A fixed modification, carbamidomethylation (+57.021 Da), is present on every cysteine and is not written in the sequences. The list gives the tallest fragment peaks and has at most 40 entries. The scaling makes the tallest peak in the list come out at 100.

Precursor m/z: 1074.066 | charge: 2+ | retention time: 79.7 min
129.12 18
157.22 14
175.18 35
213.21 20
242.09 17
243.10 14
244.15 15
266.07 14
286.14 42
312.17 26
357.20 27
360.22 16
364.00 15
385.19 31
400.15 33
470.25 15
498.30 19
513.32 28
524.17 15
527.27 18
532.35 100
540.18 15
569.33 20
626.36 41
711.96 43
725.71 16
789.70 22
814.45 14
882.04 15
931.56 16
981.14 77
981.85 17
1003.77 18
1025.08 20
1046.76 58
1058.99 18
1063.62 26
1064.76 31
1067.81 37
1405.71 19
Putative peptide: ADVVIAGVPFDTGVSYRPGAR
Confidence in the match: firm
Modifications: none
Source protein: Agmatinase (MSMEI_4349, I7GDH8)
Residues: 37-57
Organism: Mycolicibacterium smegmatis
Measured neutral mass: 2146.117 Da
Assignments: y1 = 175.18 | b3 = 286.14 | a4 = 357.20 | b4 = 385.19 | y4 = 400.15 | a5 = 470.25 | b5 = 498.30 | y10^2+ = 532.35 | b6 = 569.33 | b7 = 626.36 | y13^2+ = 711.96 | y17^2+ = 882.04 | y18^2+ = 931.56 | y19^2+ = 981.14 | y10 = 1063.62 | precursor-H2O^2+ = 1064.76 | y13-NH3 = 1405.71

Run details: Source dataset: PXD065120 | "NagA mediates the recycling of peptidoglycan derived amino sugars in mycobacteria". The sample was prepared from Mycolicibacterium smegmatis. The sample: material: whole cells; medium: Middlebrook 7H9; time: mid-exponential phase (OD600 0.8); genotype: nagA deletion mutant. Protein digestion was performed with trypsin. Recorded on Orbitrap Fusion. Fragment tolerance: 0.5 m/z.